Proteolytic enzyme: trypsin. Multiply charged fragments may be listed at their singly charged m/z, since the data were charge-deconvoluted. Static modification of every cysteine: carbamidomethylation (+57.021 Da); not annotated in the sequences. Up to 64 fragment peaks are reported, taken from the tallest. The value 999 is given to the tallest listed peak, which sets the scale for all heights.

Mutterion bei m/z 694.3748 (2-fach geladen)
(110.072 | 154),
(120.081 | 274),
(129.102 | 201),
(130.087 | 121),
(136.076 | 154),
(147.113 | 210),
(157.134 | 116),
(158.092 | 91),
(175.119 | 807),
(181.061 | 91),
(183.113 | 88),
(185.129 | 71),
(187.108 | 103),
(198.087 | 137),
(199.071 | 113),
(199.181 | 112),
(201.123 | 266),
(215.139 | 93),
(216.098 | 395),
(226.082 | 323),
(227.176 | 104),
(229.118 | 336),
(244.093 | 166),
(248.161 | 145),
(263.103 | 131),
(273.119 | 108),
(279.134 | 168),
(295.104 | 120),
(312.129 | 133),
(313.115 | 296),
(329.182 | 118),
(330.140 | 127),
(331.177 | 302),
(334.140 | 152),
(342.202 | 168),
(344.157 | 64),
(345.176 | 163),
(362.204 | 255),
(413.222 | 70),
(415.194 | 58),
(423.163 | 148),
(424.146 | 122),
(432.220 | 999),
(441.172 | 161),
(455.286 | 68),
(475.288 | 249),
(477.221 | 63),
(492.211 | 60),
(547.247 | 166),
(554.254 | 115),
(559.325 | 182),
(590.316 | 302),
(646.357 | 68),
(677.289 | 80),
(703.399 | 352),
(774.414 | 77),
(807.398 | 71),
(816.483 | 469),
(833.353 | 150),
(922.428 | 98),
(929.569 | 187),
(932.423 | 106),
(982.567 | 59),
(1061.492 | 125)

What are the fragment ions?
129.10 -> y1-H2O+; 130.09 -> y1-NH3+; 147.11 -> y1+; 216.10 -> a2+; 226.08 -> b2-H2O+; 244.09 -> b2+; 248.16 -> y2+; 312.13 -> int(NSQ-H2O); 313.12 -> b3-H2O+; 329.18 -> int(SQI); 330.14 -> int(NSQ); 342.20 -> int(IID); 345.18 -> y3-NH3+; 362.20 -> y3+; 441.17 -> b4-H2O+; 455.29 -> int(IIID); 475.29 -> y4+; 554.25 -> b5-H2O+; 590.32 -> y5+; 703.40 -> y6+; 816.48 -> y7+; 929.57 -> y8+

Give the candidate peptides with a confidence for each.
ENSQIIIDLNTK
Confidence: 0.99

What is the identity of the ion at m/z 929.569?
It is y8+ at m/z 929.569: the last 8 residues (IIIDLNTK), charge 1+.